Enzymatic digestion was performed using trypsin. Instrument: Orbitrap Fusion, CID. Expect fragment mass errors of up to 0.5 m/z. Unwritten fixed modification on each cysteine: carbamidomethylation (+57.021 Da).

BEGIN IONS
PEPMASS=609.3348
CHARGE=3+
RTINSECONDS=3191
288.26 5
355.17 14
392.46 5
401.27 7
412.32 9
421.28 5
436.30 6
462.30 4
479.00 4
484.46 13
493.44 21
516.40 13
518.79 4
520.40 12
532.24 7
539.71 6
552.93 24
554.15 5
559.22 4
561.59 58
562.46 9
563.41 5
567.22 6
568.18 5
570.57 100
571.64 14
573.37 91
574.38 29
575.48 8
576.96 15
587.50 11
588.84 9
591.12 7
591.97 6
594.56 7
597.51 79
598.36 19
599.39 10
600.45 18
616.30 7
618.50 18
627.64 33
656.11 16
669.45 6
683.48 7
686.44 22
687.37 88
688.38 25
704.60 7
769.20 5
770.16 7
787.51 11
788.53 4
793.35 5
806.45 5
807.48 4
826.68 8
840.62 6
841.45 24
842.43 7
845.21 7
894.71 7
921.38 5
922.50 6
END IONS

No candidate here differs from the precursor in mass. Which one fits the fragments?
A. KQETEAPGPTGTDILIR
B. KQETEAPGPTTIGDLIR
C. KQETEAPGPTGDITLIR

KQETEAPGPTTIGDLIR, candidate B. Per candidate, the matched b and y ions number 14 for A, 18 for B and 13 for C.

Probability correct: 99%
Ions assigned: 288.26 [y2+], 401.27 [y3+], 516.40 [y4+], 573.37 [y5+], 686.44 [y6+], 787.51 [y7+], 493.44 [y9++], 570.57 [y11++], 616.30 [b5+], 687.37 [b6+], 841.45 [b8+], 421.28 [b8++], 520.40 [b10++], 627.64 [b12++], 656.11 [b13++], 484.46 [y9-H2O++], 412.32 [b8-H2O++], 618.50 [b12-H2O++], 574.38 [y5+ 13C], 688.38 [b6+ 13C], 788.53 [y7+ 13C], 842.43 [b8+ 13C]